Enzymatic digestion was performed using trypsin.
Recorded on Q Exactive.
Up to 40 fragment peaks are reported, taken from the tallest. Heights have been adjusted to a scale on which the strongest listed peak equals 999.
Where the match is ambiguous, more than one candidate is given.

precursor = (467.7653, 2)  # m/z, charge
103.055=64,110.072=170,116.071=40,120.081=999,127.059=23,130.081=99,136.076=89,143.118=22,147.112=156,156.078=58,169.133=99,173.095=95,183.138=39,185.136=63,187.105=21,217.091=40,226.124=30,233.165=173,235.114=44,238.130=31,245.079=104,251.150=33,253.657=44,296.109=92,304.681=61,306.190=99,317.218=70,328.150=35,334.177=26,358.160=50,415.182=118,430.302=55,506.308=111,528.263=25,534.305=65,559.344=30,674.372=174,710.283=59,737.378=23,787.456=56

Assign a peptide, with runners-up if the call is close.
FIDELGIK (99%)

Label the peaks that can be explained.
imm(F) 120.081 | y6 674.372 | a2 233.165 | y1 147.112 | internal DELG 415.182 | internal DE 245.079 | y3 317.218 | y7 787.456 | y4 430.302 | internal IDE 358.160 | y5 559.344

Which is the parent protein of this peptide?
Aspartyl/glutamyl-tRNA(Asn/Gln) amidotransferase subunit B (gatB, A8FMQ3), residues 302 to 309.